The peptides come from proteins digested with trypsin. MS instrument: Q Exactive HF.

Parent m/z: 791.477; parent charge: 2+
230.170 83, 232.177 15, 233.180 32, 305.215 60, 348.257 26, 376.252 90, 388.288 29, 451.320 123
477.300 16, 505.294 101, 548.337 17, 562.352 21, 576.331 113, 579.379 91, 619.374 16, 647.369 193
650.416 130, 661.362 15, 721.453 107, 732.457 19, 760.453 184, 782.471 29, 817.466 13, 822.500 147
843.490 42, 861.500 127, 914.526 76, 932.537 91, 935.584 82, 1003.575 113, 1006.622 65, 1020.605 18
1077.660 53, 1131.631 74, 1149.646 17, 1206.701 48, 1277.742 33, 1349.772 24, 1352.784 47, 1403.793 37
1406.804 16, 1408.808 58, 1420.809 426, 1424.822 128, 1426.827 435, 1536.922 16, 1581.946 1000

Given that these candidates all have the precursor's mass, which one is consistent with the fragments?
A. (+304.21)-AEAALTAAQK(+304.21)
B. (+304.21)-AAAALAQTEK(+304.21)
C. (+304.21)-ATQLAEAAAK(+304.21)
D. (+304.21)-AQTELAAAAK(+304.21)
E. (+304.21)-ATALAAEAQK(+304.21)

Candidate A. Matching the b and y ions to the spectrum gives 18 for A, 4 for B, 5 for C, 4 for D and 11 for E.

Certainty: confident, 99%
What each peak is:
ion	m/z
whole tag	305.215
a1	348.257
b1	376.252
y1	451.320
a2	477.300
b2	505.294
a3	548.337
y2-NH3	562.352
b3	576.331
y2	579.379
a4	619.374
b4	647.369
y3	650.416
y4	721.453
a5	732.457
b5	760.453
precursor-H2O++	782.471
y5	822.500
b6-H2O	843.490
b6	861.500
b7-H2O	914.526
b7	932.537
y6	935.584
b8	1003.575
y7	1006.622
y8	1077.660
b9	1131.631
y9	1206.701
precursor	1581.946